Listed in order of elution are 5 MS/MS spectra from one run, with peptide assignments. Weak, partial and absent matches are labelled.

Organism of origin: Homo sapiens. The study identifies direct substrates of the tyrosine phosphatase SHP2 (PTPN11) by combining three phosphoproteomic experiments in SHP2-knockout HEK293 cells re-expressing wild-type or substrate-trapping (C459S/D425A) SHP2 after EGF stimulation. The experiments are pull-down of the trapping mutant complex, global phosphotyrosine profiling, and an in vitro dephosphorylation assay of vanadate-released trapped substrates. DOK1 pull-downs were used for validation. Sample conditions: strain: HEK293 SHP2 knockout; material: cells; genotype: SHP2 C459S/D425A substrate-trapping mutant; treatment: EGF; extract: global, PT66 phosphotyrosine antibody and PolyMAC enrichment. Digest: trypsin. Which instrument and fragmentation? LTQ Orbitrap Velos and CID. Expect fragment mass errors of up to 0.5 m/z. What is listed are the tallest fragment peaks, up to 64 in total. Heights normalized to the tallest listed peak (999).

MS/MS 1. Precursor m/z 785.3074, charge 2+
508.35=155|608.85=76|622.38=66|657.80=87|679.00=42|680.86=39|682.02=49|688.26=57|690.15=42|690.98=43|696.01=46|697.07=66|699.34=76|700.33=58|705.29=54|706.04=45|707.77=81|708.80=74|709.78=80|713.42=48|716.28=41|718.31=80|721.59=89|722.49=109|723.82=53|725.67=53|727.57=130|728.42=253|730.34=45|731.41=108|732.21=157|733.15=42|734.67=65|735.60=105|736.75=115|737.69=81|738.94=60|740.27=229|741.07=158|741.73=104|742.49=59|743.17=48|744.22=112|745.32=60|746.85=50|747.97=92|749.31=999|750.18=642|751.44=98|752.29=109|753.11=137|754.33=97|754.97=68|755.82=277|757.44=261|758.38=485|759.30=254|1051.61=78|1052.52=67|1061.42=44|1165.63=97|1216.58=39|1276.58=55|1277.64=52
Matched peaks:
- y4, 508.35
- y5 +N, 622.38
- y6 +E, 751.44
- y8 +GY[Phospho], 1051.61
- y9 +N, 1165.63
- b8, 1061.42
- y10-NH3, 1276.58
- y10-NH3 isotope, 1277.64
Sequences that fit:
* M[Oxidation]QQNGY[Phospho]ENPTYK via the M+1 peak - possible, 55%
Measured neutral mass: 1568.600 Da (M+1 peak)

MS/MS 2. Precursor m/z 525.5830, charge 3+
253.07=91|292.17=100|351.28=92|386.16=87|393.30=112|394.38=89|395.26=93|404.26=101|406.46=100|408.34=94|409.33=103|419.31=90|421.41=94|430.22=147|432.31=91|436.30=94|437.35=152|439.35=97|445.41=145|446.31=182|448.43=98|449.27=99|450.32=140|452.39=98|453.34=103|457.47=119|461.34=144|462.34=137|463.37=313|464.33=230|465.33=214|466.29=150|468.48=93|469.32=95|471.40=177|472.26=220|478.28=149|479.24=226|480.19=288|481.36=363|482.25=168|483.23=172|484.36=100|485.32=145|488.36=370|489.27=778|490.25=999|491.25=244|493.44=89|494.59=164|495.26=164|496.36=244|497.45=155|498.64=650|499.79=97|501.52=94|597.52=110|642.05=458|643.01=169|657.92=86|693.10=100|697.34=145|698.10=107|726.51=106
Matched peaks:
- y6, 726.51
- y10++, 642.05
- b2 +YQ, 292.17
- b7++, 489.27
- b10++ +LSH, 657.92
Sequences that fit:
* YQDVY[Phospho]VELSHIK via the M+1 peak - possible, 45%
Measured neutral mass: 1573.727 Da (M+1 peak)

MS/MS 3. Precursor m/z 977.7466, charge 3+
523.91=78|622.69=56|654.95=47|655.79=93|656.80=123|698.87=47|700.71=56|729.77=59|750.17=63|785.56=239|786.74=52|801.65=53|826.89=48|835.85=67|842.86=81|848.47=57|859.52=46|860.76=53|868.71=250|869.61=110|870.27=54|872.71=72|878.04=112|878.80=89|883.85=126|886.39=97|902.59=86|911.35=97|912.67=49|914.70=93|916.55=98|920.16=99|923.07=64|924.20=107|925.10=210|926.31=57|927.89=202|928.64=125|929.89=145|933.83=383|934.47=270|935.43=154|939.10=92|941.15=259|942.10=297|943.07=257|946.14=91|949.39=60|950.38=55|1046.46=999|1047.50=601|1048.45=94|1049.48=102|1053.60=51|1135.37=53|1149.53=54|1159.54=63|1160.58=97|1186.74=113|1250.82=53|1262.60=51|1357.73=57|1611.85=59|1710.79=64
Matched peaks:
- y7, 949.39
- y8 +P, 1046.46
- y8++, 523.91
- y9 +L, 1159.54
- y19++, 1149.53
- y24+++, 939.10
- b14++, 785.56
- b15++ +T, 835.85
- b16++ +T, 886.39
- y21-H2O++, 1262.60
- b15-H2O++, 826.89
- b17-H2O++, 933.83
- y8 isotope, 1047.50
Sequences that fit:
* DESGFPKPPSY[Phospho]NVATTLPSY[Phospho]DEAER via the M+1 peak - possible, 45%
* DESGFPKPPS[Phospho]YNVATTLPSY[Phospho]DEAER via the M+1 peak - unlikely, 25%
* DES[Phospho]GFPKPPSYNVATTLPSY[Phospho]DEAER via the M+1 peak - unlikely, 5%
Too few site-determining ions to place the modification firmly.
Measured neutral mass: 2930.218 Da (M+1 peak)

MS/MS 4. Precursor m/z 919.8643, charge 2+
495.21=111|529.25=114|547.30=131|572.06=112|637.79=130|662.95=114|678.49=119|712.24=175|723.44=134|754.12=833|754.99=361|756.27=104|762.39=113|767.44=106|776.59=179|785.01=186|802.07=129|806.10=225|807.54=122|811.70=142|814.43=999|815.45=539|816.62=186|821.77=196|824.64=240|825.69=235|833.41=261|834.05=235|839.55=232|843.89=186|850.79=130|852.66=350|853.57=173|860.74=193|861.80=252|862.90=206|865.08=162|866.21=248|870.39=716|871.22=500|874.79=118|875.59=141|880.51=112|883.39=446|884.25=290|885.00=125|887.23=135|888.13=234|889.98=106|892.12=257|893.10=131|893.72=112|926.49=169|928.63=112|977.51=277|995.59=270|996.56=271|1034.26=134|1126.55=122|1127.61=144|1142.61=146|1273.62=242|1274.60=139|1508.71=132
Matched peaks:
- y6, 814.43
- y7 +T[Phospho], 995.59
- y8 +M[Oxidation], 1142.61
- y8++, 572.06
- y9 +M, 1273.62
- y13++, 833.41
- y7-H2O, 977.51
- b6-H2O, 547.30
- b7-H2O, 678.49
- b9-H3PO4, 926.49
- p-H3PO4++, 870.39
- y6 isotope, 815.45
- y9 isotope, 1274.60
Sequences that fit:
* TAGTSFMM[Oxidation]T[Phospho]PY[Phospho]VVTR via the M+1 peak - possible, 45%
* TAGTSFM[Oxidation]MT[Phospho]PY[Phospho]VVTR via the M+1 peak - unlikely, 30%
Too few site-determining ions to place the modification firmly.
Measured neutral mass: 1837.714 Da (M+1 peak)

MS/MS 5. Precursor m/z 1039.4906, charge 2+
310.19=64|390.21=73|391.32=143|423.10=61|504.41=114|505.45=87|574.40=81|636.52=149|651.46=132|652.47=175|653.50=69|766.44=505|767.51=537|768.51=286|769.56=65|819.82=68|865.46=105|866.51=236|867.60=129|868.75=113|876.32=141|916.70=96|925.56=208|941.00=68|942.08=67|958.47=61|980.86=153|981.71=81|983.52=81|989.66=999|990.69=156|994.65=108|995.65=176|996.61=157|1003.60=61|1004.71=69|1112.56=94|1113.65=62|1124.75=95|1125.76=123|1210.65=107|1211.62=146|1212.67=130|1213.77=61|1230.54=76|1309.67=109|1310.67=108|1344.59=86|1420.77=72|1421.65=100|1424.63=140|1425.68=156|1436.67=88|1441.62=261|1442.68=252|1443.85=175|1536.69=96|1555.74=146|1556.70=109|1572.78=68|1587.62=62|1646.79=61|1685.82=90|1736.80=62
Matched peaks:
- y2 +Y[Phospho]K, 390.21
- y4 +AI, 574.40
- y7 +DNL, 916.70
- y9 +AY[Phospho], 1230.54
- y10 +N, 1344.59
- y11 +P, 1441.62
- y12 +N, 1555.74
- y15++ +IVI, 941.00
- y16++ +P, 989.66
- b3 +VPI, 310.19
- b6 +VIN, 636.52
- y11-NH3, 1424.63
- b4-H2O, 391.32
- b5-H2O, 504.41
- y11-NH3 isotope, 1425.68
- y11 isotope, 1442.68
- y12 isotope, 1556.70
Sequences that fit:
* VPIVINPNAY[Phospho]DNLAIY[Phospho]K via the M+1 peak - confident, 98%
PTMs: phosphorylation on Y10 and phosphorylation on Y16
Molecular formula: C90H143N21O31P2
Monoisotopic mass: 2075.9734 Da
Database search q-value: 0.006
From protein: Inactive tyrosine-protein kinase PEAK1 (PEAK1, Q9H792)
Species: Homo sapiens
Measured neutral mass: 2076.967 Da (M+1 peak)